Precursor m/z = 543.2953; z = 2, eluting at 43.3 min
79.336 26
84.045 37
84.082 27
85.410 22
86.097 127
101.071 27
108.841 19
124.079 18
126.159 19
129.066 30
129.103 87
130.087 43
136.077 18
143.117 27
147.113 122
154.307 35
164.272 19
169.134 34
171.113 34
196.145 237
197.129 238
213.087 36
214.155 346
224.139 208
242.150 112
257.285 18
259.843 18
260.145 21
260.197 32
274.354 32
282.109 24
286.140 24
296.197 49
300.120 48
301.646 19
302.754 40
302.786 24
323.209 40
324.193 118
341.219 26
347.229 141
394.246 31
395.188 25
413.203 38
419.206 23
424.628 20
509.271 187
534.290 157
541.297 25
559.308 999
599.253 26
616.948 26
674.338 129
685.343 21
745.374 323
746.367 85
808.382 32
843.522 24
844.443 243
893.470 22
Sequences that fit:
#1 QLVADPDSLK (confidence 99%)
Calculated monoisotopic mass: 1084.5764 Da
Backbone bonds with an ion: 7 of 9
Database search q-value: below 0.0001
Marked peaks: imm(Q-17) = 84.045; imm(K-17) = 84.082; imm(L/I) = 86.097; a1 = 101.071; y1-18 = 129.103; y1-17 = 130.087; VA-28 internal = 143.117; y1 = 147.113; VA internal = 171.113; DP internal = 213.087; a2 = 214.155; b2-18 = 224.139; b2 = 242.150; y2 = 260.197; PDS-18 internal = 282.109; VAD internal = 286.140; PDS internal = 300.120; b3-18 = 323.209; b3-17 = 324.193; b3 = 341.219; y3 = 347.229; b4-18 = 394.246; PDSL internal = 413.203; b5-18 = 509.271; prec-18^2+ = 534.290; y5-18 = 541.297; y5 = 559.308; y6 = 674.338; y7 = 745.374; b8-18 = 808.382; y8 = 844.443

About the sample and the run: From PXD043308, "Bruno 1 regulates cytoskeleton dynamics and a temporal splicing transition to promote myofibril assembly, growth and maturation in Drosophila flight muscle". The sample comes from Drosophila melanogaster. Conditions of this sample: material: flight muscle. Digestion protease: trypsin. MS/MS on Q Exactive HF, fragmentation by HCD.